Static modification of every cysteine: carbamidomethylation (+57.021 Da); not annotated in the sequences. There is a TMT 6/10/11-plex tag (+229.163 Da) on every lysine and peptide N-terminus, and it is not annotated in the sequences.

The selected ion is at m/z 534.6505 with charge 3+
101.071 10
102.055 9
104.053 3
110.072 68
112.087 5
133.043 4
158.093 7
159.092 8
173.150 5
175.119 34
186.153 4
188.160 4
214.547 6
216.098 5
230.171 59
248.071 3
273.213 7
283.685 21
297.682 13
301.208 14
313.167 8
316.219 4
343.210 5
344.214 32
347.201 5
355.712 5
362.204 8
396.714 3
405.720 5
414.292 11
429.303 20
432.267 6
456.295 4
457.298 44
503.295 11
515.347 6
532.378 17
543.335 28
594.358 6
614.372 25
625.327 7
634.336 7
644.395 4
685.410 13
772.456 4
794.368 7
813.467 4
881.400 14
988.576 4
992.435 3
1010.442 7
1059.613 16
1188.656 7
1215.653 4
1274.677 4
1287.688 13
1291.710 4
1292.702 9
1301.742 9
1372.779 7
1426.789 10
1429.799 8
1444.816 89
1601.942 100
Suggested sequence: ALEAAQQEKR
Estimated confidence: near certain
Could also be: none close
Modified residues: only the fixed ones
Molecular formula: C63[13C]8H122N18[15N]2O21
Theoretical neutral mass: 1600.9302 Da
Error: -0.4 ppm
Matched intensity: 43%
Source protein: TBC1 domain family member 2A (TBC1D2, Q9BYX2)
Species: Homo sapiens
Measured neutral mass: 1600.930 Da
Assigned peaks: 1601.942 is precursor | 230.171 is cleaved tag | 175.119 is y1 | 543.335 is b3 | 614.372 is b4 | 532.378 is y2 | 1059.613 is y7 | 301.208 is b1 | 685.410 is b5 | 414.292 is b2 | 101.071 is immonium Q | 1301.742 is y9 | 102.055 is immonium E | 273.213 is a1 | 1188.656 is y8 | 158.093 is y1-NH3 | 112.087 is immonium R-NH3 | 772.456 is y4-NH3 | 644.395 is y3-NH3 | 813.467 is b6 | 988.576 is y6

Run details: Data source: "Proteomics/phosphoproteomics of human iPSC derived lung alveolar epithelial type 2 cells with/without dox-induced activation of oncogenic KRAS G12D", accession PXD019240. Sample origin: Homo sapiens. Recorded for this sample: strain: iPSC line with NKX2-1 GFP and SFTPC tdTomato reporters; material: iPSC-derived alveolar epithelial type 2 cells; genotype: doxycycline-inducible KRAS G12D in AAVS1; extract: whole proteome; tmt mix: doxycycline vs vehicle. Proteins were subjected to digestion with trypsin. For these measurements the instrument was Q Exactive HF-X. Fragments with a clear isotope pattern were recalculated as singly charged ions.